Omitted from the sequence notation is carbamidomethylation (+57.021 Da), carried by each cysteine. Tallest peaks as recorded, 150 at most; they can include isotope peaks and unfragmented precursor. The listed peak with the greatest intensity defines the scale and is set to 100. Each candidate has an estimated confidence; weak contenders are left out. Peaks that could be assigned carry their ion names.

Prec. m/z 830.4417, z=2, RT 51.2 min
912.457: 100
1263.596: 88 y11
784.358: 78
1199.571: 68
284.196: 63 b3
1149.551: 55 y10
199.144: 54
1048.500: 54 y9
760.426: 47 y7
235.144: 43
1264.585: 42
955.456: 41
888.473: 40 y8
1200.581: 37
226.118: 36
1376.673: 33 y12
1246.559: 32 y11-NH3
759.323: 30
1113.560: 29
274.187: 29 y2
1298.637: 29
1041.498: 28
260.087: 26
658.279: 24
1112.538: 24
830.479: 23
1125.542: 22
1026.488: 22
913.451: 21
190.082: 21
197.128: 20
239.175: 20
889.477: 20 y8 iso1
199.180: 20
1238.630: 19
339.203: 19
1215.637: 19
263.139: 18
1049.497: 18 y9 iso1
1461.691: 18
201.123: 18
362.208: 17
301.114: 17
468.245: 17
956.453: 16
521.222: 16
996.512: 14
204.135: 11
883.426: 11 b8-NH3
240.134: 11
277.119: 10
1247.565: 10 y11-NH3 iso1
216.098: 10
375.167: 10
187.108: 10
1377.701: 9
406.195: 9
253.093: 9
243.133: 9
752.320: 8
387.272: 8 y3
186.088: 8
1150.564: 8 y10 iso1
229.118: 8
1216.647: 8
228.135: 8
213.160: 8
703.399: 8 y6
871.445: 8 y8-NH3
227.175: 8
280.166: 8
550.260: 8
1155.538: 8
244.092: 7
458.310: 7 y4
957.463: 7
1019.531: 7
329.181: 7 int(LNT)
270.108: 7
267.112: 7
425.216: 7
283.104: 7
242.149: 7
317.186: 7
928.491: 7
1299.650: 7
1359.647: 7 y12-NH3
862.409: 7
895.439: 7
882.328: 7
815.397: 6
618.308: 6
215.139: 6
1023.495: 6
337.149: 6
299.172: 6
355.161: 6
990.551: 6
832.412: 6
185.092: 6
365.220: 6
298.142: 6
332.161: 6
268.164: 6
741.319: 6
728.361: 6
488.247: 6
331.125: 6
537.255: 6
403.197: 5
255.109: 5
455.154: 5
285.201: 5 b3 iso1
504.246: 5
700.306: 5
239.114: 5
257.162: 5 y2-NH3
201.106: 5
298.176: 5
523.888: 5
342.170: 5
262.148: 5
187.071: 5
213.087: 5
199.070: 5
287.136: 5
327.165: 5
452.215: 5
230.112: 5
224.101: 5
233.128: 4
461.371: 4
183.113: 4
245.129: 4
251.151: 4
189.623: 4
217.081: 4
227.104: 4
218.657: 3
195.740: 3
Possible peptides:
  AVLLNTCQGNMALVR	99%
PTMs: only the fixed ones | Theoretical neutral mass: 1658.8596 Da | Error: +5.5 ppm | Bond coverage: 10 of 14 | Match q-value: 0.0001 | Species: Leishmania mexicana | Measured neutral mass: 1658.869 Da

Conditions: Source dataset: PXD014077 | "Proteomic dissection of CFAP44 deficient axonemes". Sampled organism(s): Leishmania mexicana MHOM/GT/2001/U1103. The protease used was trypsin. Fragmentation by HCD; spectra measured on Q Exactive.